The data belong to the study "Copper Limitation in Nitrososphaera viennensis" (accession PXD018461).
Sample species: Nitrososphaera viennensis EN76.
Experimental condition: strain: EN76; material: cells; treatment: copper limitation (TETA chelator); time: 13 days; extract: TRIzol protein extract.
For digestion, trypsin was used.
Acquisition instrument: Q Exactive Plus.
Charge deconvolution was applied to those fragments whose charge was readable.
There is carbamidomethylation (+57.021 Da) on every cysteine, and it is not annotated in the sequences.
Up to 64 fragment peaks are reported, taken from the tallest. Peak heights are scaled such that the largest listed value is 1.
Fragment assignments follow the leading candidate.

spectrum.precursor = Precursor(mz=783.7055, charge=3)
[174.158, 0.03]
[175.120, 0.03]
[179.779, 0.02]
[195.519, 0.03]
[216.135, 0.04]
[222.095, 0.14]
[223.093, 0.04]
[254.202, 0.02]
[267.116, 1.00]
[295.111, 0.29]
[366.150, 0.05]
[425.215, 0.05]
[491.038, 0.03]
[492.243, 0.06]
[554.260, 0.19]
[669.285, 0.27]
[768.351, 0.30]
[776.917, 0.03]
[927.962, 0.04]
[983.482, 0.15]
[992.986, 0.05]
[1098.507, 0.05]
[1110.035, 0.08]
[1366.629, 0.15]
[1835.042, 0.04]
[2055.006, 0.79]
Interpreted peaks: y1 175.12, int(SK) 216.14, a2 267.12, b2 295.11, b3 366.15, y3 425.22, y8²⁺ 492.24, y4 554.26, y5 669.29, y6 768.35, y16²⁺ 927.96, y8 983.48, y9 1098.51, b12 1366.63, y18 2055.01
Proposed sequence: MYAESTDRALLDSKVDEYSR
Confidence: 0.99
PTMs: none
Elemental formula: C99H157N27O37S
Calculated mass: 2348.0954 Da
Precursor error: -0.3 ppm
Explained intensity: 87%
Bonds covered: 10 of 19
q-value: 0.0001
Protein: Phosphoglucosamine mutase (glmM, A0A060HQ08)
Location: 429-448
Precursor neutral mass: 2348.095 Da
Residues whose order the peaks leave open: M1-Y2, S5-L11, S13-K14, Y18-S19